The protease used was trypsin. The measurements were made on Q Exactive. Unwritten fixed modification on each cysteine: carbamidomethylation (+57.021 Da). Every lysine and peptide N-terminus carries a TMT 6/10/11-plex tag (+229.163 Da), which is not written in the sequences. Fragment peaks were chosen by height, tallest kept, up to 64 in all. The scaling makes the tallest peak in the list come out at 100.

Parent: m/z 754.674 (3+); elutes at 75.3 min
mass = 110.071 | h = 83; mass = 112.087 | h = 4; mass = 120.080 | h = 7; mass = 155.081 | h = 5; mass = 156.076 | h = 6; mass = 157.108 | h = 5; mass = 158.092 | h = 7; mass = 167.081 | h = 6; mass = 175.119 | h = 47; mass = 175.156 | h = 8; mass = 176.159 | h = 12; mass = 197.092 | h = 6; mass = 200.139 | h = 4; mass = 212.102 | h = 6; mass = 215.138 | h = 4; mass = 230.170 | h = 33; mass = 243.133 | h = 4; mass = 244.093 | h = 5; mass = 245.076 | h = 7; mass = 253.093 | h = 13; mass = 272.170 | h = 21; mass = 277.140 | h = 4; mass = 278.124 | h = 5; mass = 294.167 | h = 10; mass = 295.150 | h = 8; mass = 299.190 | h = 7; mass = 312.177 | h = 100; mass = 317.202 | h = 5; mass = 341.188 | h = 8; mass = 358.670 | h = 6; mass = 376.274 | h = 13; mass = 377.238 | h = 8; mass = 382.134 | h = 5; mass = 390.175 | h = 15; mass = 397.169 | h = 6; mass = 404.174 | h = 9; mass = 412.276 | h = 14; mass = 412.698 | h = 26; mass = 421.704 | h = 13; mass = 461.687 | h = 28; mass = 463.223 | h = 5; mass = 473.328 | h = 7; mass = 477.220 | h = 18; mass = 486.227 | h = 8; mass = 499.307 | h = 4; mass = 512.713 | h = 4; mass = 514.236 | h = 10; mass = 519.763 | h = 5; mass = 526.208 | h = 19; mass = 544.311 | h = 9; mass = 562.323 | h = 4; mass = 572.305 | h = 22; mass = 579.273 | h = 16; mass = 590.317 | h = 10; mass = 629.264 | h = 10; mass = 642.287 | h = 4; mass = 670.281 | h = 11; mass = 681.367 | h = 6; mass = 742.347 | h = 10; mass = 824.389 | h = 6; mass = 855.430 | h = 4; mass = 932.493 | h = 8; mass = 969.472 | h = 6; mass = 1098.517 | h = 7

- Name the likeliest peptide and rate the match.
  S[+79.9663]LCHDEIENLLDSDHR
Probability: 99%

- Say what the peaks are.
  312.177  y2
110.071  immonium H
175.119  y1
230.170  intact tag
461.687  b5 2+
412.698  b5-H3PO4 2+
572.305  b3-H3PO4
526.208  b6 2+
477.220  b6-H3PO4 2+
412.276  b2-H3PO4
253.093  internal-HD
670.281  b3
514.236  y4
629.264  y5
294.167  y2-H2O
742.347  y6
404.174  b4 2+
295.150  y2-NH3
245.076  internal-DE
158.092  y1-NH3
1098.517  y9
824.389  b5-H3PO4
969.472  y8
397.169  b1
382.134  internal-HDE
244.093  internal-EN
157.108  y1-H2O
855.430  y7
215.138  internal-EI-CO
642.287  a3
112.087  immonium R-NH3
243.133  internal-EI

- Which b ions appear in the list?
  b1, b3, b4, b5 and b6.

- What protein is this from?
  M-phase inducer phosphatase 2 (CDC25B, P30305), residues 375 to 390.

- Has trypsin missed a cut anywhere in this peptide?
  The peptide contains none.